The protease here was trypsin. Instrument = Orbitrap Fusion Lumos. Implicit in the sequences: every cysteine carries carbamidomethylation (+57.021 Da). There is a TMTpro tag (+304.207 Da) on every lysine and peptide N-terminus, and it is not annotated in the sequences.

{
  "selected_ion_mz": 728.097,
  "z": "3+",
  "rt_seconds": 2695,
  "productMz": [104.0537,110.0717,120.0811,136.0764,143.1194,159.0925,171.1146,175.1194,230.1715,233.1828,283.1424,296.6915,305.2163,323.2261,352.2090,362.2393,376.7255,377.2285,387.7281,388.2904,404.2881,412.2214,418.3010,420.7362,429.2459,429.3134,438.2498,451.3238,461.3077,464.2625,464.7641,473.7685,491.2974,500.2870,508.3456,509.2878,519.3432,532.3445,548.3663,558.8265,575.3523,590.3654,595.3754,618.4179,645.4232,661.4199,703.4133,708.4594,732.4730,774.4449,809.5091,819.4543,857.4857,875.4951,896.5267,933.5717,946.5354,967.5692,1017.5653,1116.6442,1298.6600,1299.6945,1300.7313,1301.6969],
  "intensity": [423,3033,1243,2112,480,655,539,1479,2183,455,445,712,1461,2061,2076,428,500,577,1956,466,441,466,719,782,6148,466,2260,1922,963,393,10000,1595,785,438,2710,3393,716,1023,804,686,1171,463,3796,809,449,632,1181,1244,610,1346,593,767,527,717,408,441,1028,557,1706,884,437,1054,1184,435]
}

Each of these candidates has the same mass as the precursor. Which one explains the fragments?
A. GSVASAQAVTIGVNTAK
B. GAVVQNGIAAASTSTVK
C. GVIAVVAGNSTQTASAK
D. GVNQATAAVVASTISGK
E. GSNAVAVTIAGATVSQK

D - GVNQATAAVVASTISGK. b and y ions matched to peaks: 3 for A, 4 for B, 4 for C, 16 for D and 2 for E.

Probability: 99%
Peak identities:
mz,ion
305.2163,whole tag
362.2393,b_1
451.3238,y_1
461.3077,b_2
508.3456,y_2
575.3523,b_3
595.3754,y_3
703.4133,b_4
708.4594,y_4
774.4449,b_5
809.5091,y_5
857.4857,b_6-H2O
875.4951,b_6
896.5267,y_6
946.5354,b_7
967.5692,y_7
1017.5653,b_8
1116.6442,b_9